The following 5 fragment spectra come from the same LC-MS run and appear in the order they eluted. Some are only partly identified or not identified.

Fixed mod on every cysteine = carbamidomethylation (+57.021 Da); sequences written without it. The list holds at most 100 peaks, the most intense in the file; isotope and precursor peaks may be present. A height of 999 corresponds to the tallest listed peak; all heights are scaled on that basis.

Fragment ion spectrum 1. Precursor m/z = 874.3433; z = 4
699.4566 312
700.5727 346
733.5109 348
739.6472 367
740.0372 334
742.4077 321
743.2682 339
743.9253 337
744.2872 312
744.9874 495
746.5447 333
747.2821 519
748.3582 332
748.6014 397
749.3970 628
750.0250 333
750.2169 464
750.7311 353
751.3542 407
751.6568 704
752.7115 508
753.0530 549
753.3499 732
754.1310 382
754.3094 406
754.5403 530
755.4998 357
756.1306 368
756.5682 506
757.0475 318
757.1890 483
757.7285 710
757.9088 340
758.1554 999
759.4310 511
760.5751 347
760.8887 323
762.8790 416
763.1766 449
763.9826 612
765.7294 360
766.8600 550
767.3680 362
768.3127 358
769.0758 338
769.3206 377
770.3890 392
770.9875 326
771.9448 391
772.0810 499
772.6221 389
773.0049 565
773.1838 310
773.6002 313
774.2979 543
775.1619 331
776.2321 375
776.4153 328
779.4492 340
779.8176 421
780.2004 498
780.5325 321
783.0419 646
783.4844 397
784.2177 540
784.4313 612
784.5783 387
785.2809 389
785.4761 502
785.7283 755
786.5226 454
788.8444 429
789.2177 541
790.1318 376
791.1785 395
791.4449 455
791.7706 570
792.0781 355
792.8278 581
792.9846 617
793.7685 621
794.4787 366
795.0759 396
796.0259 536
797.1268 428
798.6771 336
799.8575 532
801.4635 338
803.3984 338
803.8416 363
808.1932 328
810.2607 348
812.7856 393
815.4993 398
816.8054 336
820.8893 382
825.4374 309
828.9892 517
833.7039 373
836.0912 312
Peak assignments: nothing assigned
Top candidate: unknown

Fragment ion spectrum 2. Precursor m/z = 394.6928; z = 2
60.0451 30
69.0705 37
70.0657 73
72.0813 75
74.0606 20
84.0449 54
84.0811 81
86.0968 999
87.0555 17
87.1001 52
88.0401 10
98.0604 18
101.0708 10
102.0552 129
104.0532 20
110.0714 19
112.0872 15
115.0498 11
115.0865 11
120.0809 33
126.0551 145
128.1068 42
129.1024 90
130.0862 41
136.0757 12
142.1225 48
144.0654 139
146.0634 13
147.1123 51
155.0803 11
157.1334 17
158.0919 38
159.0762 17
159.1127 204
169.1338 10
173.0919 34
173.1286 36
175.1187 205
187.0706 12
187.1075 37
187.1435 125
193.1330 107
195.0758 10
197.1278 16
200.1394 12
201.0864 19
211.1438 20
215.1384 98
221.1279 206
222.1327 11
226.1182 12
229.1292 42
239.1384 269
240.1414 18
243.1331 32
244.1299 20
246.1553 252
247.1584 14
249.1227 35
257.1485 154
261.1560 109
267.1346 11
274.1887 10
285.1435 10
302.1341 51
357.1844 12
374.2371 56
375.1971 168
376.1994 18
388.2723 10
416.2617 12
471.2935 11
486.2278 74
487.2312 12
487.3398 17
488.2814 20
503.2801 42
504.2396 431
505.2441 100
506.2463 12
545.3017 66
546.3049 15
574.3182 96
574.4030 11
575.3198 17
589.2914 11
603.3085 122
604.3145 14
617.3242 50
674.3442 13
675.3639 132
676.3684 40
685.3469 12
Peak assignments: 147.11 (y1 +K); 261.16 (y2 +N); 375.20 (y4 +GG); 504.24 (y5 +E); 285.14 (b2 +[Acetyl]-IE); 129.10 (y1-H2O); 130.09 (y1-NH3); 244.13 (y2-NH3); 357.18 (y4-H2O); 486.23 (y5-H2O); 267.13 (b2-H2O); 128.11 (a1); 257.15 (a2); 84.04 (immonium E-H2O); 84.08 (immonium K-NH3); 86.10 (immonium L/I); 87.06 (immonium N); 102.06 (immonium E); 87.10 (immonium L/I M+1); 376.20 (y4 M+1); 487.23 (y5-H2O M+1); 505.24 (y5 M+1); 506.25 (y5 M+2)
Top candidate: [Acetyl]-IEEGGNK
Assignment confidence: uncertain, 50%

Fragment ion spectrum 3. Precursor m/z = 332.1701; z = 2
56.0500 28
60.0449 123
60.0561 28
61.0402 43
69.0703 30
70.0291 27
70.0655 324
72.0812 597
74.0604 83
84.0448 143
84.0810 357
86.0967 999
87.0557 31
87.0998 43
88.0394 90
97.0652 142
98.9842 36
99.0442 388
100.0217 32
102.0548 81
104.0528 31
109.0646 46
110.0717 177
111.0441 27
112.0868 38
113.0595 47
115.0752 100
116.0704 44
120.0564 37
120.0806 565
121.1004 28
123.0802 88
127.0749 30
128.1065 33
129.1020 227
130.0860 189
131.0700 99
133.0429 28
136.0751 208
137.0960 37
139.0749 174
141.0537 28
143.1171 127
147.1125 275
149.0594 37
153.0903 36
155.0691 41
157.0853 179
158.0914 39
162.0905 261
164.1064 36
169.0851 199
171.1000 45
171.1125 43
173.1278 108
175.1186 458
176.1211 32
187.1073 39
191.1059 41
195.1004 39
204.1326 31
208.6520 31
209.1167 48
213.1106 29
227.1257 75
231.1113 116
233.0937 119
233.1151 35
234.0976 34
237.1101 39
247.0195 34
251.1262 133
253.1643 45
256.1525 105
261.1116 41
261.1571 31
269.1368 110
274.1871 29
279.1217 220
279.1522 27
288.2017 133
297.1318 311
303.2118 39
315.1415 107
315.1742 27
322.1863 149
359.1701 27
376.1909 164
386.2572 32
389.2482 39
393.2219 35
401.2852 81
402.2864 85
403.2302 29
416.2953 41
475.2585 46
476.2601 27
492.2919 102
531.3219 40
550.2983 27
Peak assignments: nothing assigned
Top candidate: no peptide assigned

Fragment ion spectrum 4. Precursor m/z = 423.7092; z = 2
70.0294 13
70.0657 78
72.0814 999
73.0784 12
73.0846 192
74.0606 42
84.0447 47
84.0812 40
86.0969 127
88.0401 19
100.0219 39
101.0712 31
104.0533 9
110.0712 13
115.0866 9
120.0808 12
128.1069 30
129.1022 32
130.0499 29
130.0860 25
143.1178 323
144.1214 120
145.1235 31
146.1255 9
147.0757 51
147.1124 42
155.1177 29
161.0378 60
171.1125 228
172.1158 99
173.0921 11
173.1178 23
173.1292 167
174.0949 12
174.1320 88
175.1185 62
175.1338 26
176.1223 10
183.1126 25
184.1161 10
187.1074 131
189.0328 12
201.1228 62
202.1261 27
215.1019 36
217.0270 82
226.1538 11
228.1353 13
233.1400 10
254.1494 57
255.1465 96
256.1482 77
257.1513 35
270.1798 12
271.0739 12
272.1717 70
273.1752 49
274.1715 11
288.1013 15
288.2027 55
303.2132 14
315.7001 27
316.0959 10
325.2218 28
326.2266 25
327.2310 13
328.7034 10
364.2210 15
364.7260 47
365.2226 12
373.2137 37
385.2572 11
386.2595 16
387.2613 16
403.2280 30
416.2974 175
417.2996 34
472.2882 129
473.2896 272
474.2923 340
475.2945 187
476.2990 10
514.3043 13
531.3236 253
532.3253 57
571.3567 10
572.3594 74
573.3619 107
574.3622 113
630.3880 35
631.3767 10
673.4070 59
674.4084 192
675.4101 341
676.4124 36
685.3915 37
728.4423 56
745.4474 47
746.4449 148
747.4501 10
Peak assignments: nothing assigned
Top candidate: unknown

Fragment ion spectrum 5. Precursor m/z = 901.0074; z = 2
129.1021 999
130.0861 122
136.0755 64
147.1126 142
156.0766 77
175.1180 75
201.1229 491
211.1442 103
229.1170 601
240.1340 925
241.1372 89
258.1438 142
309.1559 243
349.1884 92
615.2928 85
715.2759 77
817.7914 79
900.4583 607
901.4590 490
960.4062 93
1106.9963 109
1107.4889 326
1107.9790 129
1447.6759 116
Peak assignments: nothing assigned
Top candidate: no confident match

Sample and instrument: The sample material stems from Mus musculus. Experimental condition: material: whole brain lysate immunoprecipitate; treatment: anti-Gαo IP, GDP; dose: 100 µM nucleotide; extract: gel plug in-gel tryptic digest. Protease: trypsin. The experiment used Q Exactive Plus as its mass spectrometer.